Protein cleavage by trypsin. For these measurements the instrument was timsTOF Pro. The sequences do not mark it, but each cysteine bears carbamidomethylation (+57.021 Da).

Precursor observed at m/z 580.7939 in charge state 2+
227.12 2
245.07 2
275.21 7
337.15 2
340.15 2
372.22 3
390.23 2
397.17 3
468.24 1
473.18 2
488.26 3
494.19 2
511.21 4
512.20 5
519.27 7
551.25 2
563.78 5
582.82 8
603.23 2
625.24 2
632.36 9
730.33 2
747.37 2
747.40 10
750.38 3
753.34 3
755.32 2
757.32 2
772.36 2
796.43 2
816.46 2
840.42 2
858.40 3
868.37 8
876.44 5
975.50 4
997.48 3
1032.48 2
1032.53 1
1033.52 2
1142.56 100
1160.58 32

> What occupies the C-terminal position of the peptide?
That is lysine (K).

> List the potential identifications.
QGVEDLEDKK - very strong

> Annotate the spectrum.
747.40 → y6
632.36 → y5
868.37 → b8-H2O
519.27 → y4
275.21 → y2
876.44 → y7
512.20 → b5-NH3
511.21 → b5-H2O
975.50 → y8
488.26 → y8^2
753.34 → b7-H2O
397.17 → b4-NH3
390.23 → y3
1032.53 → y9

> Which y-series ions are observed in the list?
y2, y3, y4, y5, y6, y7, y8 and y9.

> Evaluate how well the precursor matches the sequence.
Error in ppm: +1.0 (calculated m/z 580.7933).

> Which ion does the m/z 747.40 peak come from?
m/z 747.40 is y6: the last 6 residues (DLEDKK), charge 1+.